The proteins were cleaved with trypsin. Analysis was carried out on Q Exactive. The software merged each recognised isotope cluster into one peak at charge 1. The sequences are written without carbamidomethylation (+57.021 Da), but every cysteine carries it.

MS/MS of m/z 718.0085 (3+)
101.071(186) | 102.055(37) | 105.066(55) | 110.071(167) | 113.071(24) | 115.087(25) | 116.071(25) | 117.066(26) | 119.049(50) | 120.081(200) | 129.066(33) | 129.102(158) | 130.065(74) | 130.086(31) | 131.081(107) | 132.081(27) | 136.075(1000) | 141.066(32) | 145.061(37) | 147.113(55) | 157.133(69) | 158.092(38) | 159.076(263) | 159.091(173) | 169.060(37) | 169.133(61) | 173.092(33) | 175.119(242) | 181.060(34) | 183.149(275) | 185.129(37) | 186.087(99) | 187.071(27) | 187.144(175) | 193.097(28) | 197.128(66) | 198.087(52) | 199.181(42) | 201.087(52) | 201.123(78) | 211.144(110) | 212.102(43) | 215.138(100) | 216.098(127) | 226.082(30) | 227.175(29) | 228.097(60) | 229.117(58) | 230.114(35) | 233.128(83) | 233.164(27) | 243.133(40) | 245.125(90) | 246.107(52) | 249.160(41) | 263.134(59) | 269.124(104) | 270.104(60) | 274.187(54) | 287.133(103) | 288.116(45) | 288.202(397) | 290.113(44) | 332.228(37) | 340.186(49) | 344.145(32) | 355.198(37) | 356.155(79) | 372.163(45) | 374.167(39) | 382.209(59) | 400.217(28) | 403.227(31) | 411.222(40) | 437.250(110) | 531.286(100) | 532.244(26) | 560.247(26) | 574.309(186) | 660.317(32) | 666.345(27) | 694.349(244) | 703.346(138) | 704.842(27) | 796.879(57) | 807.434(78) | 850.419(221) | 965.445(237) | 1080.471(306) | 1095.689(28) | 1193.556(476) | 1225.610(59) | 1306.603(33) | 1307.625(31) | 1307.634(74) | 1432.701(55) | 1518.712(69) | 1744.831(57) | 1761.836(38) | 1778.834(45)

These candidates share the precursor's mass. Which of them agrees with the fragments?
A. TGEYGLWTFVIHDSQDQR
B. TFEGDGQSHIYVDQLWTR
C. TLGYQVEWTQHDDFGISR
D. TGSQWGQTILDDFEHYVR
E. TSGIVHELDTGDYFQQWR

Which one? D, TGSQWGQTILDDFEHYVR.

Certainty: 99%
Annotation: y1 = 175.119, y2 = 274.187, y3 = 437.250, y4 = 574.309, y5 = 703.346, y6 = 850.419, y7 = 965.445, y8 = 1080.471, y9 = 1193.556, y13++ = 796.879, y14 = 1778.834, b2 = 159.076, b3 = 246.107, b4 = 374.167, b5 = 560.247, y1-NH3 = 158.092, y12-NH3 = 1518.712, b2-H2O = 141.066, b3-H2O = 228.097, b4-H2O = 356.155, a2 = 131.081, int GS-CO = 117.066, int GS = 145.061, int GQ = 186.087, int TI-CO = 187.144, int TI-H2O = 197.128, int SQ-H2O = 198.087, int IL-CO = 199.181, int LD-CO = 201.123, int QT-H2O = 212.102, int TI = 215.138, int SQ = 216.098, int IL = 227.175, int LD = 229.117, int QT = 230.114, int GQT-H2O = 269.124, int GQT = 287.133, int LDD = 344.145, int QWG = 372.163, int GQTI = 400.217, imm. Q = 101.071, imm. E = 102.055, imm. H = 110.071, imm. F = 120.081, imm. Y = 136.075, imm. W = 159.091